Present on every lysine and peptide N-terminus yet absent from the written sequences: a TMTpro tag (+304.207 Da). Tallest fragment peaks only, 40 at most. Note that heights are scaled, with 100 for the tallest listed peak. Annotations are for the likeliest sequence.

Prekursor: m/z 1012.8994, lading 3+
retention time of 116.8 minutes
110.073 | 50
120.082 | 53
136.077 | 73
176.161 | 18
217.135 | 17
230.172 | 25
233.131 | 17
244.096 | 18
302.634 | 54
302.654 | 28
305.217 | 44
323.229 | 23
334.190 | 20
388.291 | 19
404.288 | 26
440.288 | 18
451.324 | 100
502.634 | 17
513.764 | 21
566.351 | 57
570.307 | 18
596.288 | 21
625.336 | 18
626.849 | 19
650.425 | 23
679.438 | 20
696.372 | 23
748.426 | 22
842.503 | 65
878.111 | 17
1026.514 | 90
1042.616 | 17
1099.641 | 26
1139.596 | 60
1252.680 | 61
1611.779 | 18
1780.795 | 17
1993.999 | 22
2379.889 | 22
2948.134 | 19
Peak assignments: {"451.32": "y1", "566.35": "y2", "679.44": "y3", "842.50": "y4", "1042.62": "y6", "1099.64": "y7", "748.43": "b4", "1026.51": "b6", "1139.60": "b7", "1252.68": "b8", "244.10": "internal DQ", "136.08": "immonium Y", "305.22": "whole tag"}
Peptide matches:
  LDTNYDLLLDQSELGSIYLDK - 0.90
Formula: C124[13C]14H220N26[15N]4O45 | Theoretical neutral mass: 3035.6200 Da | Error: +18.6 ppm | From protein: Testican-3 (Spock3, Q8BKV0) | Position in protein: 260-280 | Species: Mus musculus

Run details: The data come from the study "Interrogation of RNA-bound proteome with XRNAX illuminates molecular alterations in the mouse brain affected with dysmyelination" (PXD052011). The specimen is from Mus musculus. Sample details: material: whole brain. Digestion was done with trypsin. Instrument = Q Exactive HF-X; fragmentation = HCD.